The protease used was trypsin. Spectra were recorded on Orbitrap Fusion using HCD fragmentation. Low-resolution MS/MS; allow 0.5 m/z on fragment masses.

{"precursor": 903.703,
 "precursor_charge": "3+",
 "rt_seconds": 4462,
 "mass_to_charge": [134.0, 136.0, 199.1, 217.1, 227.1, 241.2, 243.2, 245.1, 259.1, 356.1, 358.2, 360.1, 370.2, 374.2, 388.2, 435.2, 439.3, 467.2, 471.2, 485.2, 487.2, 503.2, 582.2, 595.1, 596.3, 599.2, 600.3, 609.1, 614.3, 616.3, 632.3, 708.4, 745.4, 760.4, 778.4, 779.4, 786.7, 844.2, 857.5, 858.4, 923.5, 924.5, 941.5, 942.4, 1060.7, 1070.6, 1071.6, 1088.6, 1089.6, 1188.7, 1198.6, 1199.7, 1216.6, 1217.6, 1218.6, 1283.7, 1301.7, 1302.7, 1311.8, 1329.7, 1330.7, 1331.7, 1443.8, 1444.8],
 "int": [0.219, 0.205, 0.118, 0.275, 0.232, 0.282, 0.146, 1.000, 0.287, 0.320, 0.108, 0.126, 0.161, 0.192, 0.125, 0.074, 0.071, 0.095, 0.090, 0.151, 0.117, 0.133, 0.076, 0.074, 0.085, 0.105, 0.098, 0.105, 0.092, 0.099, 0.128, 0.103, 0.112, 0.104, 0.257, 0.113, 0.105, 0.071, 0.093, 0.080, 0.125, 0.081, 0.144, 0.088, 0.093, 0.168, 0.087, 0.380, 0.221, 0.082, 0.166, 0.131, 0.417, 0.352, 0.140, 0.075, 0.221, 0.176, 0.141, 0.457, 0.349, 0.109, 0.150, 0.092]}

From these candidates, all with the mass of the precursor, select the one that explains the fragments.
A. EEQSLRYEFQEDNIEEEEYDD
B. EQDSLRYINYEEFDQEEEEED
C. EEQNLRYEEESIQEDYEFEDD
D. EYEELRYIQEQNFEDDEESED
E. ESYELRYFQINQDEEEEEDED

The answer is E, ESYELRYFQINQDEEEEEDED. The number of matched b and y ions is 2 for A, 4 for B, 7 for C, 1 for D and 12 for E.

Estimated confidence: confident, 99%
Peak identities: y1 (134.0), b2 (217.1), b6 (778.4), b7 (941.5), b7++ (471.2), b8 (1088.6), b9 (1216.6), b9++ (609.1), b10 (1329.7), b11 (1443.8), b12++ (786.7), b13++ (844.2), y2-H2O (245.1), y3-H2O (360.1), b2-H2O (199.1), b6-H2O (760.4), b7-H2O (923.5), b8-H2O (1070.6), b9-H2O (1198.6), a9 (1188.7), Y immonium (136.0), b6 M+1 (779.4), b7 M+1 (942.4), b8 M+1 (1089.6), b9-H2O M+1 (1199.7), b9 M+1 (1217.6), b10 M+1 (1330.7), b11 M+1 (1444.8)